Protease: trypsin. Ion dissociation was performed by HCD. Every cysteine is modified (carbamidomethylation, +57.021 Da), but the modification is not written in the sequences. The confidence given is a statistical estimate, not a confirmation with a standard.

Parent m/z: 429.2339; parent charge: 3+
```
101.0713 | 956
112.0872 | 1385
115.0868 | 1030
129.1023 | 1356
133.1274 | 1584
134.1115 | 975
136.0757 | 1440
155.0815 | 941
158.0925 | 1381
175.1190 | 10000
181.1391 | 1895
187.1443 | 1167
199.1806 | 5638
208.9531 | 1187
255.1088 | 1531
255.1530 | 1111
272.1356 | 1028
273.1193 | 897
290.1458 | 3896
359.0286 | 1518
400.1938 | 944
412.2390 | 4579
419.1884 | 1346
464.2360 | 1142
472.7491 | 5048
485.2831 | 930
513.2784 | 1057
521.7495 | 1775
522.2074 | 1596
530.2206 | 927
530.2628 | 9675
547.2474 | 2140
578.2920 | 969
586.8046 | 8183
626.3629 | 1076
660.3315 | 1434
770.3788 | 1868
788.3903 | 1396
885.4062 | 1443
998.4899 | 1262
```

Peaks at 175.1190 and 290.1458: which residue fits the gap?
Observed difference: 115.0268. Matching residue: aspartate (D). Residue mass: 115.0269.

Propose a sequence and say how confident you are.
1. LIDRQLQEDR [secure]

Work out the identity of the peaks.
m/z 101.07: Imm-Q
m/z 112.09: Imm-R-NH3
m/z 158.09: y1-NH3
m/z 175.12: y1
m/z 199.18: a2
m/z 272.14: y2-H2O
m/z 273.12: y2-NH3
m/z 290.15: y2
m/z 400.19: DRQ internal
m/z 419.19: y3
m/z 464.24: y7-NH3²⁺
m/z 472.75: y7²⁺
m/z 513.28: IDRQ internal
m/z 521.75: y8-NH3²⁺
m/z 530.22: y4-NH3
m/z 530.26: y8²⁺
m/z 547.25: y4
m/z 578.29: y9-NH3²⁺
m/z 586.80: y9²⁺
m/z 626.36: b5
m/z 660.33: y5
m/z 770.38: y6-H2O
m/z 788.39: y6

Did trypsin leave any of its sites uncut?
The count is 1, after R4.